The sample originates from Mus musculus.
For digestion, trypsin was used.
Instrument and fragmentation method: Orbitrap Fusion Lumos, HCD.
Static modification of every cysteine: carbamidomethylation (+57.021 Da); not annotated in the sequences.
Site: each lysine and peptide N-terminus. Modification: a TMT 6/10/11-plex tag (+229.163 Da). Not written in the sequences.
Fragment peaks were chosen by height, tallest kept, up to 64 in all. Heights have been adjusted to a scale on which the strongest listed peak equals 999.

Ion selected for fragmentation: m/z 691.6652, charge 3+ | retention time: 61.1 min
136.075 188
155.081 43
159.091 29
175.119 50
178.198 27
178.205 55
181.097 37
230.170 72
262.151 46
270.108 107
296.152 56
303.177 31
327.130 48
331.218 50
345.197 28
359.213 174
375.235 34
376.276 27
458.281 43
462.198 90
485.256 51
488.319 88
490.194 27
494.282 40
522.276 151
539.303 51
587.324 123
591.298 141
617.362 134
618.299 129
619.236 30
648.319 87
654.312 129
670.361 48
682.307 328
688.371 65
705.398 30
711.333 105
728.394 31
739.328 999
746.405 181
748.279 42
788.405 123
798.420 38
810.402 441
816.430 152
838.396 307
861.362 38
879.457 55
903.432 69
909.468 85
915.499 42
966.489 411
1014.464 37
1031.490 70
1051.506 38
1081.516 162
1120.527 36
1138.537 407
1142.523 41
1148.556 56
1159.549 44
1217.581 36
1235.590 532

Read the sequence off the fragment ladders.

At charge 3+, a precursor m/z of 691.6652 gives a neutral mass of 2071.974 Da.

Reading the y ions from the C-terminus, with water plus a proton (19.018) as the start:
y2 262.151: +243.133 = a gap that may be R + S (this step gives no order)
y3 375.235: +113.084 = L/I
y4 488.319: +113.084 = L/I
y5 617.362: +129.043 = E
y6 746.405: +129.043 = E
y7 909.468: +163.063 = Y
y8 966.489: +57.021 = G
y9 1081.516: +115.027 = D
y10 1138.537: +57.021 = G
y11 1235.590: +97.053 = P
The gap from the last y ion to the whole peptide (MH+) is 837.39, which corresponds to a gap of unknown composition

b series from the N-terminal end, starting value H+ (1.007):
b1 359.213: +358.206 = E with the terminal +229.16
b2 522.276: +163.063 = Y
b3 682.307: +160.031 = C(+57.02)
b4 739.328: +57.021 = G
b5 838.396: +99.068 = V

From these steps alone: EYCGVPGDGYEELL[243.133]. Any L could be I.

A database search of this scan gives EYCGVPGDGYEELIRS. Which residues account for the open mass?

The gap of 243.133 is RS, calculated 243.133.
Peptide mass: 2071.972 Da (calculated).

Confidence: almost certain, 99%
Ion assignments: 262.15 is y2; 375.24 is y3; 488.32 is y4; 617.36 is y5; 746.41 is y6; 909.47 is y7; 966.49 is y8; 1081.52 is y9; 1138.54 is y10; 1235.59 is y11; 618.30 is y11^2; 359.21 is b1; 522.28 is b2; 682.31 is b3; 739.33 is b4; 838.40 is b5; 728.39 is y6-18; 1120.53 is y10-18; 1217.58 is y11-18; 331.22 is a1; 494.28 is a2; 654.31 is a3; 711.33 is a4; 810.40 is a5; 155.08 is internal PG; 270.11 is internal PGD; 327.13 is internal PGDG; 490.19 is internal PGDGY; 619.24 is internal PGDGYE; 136.08 is immonium Y; 230.17 is whole tag
Probable second peptide in the scan: DIETQVQQDGLWEAGR (3+, m/z 692.02): 175.12 is y1; 303.18 is y3; 458.28 is b2; 587.32 is b3; 688.37 is b4; 788.41 is y7; 816.43 is b5; 903.43 is y8; 915.50 is b6; 1031.49 is y9; 1159.55 is y10